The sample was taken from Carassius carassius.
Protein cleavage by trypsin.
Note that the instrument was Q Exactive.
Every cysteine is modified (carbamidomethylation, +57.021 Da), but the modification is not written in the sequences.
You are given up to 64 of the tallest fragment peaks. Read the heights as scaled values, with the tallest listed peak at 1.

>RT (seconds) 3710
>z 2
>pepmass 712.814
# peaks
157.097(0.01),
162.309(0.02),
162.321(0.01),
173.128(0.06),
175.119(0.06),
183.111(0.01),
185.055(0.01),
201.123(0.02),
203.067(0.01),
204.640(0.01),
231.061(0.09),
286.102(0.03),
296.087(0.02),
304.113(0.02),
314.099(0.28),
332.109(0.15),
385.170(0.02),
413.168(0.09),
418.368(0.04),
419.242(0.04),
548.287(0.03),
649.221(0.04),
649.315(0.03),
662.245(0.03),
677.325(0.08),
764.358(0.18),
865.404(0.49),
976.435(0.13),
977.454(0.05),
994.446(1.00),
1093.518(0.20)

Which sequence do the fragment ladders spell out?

Neutral mass 1423.613 Da (precursor m/z 712.814, 2+).

The y series is read from the C-terminus and starts from water plus a proton (19.018):
y1 175.119: +156.101 = R
y3 419.242: +244.123 = possibly F + P, or L/I + M (order not shown)
y4 548.287: +129.045 = E
y5 677.325: +129.038 = E
y6 764.358: +87.033 = S
y7 865.404: +101.046 = T
y8 994.446: +129.042 = E
y9 1093.518: +99.072 = V
Remaining mass between the last y ion and MH+: 331.10 = residues not identified by this step

b ladder from the N-terminus, baseline proton = 1.007:
b2 231.061: +230.054 = a mass that would fit D + D
b3 332.109: +101.048 = T

Sequence with mass gaps: <230.054>TVETSEE<244.123>R.

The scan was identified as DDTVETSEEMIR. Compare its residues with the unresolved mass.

230.054 Da is DD, whose residues add up to 230.054.
244.123 Da is MI, whose residues add up to 244.125.
Peptide mass: 1423.614 Da (calculated).

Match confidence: very strong, 99%
Annotation:
175.119	y1
419.242	y3
548.287	y4
677.325	y5
764.358	y6
865.404	y7
994.446	y8
1093.518	y9
231.061	b2
332.109	b3
976.435	y8-H2O
314.099	b3-H2O
413.168	b4-H2O
203.067	a2
304.113	a3
173.128	internal-TV-CO
183.111	internal-TV-H2O
201.123	internal-TV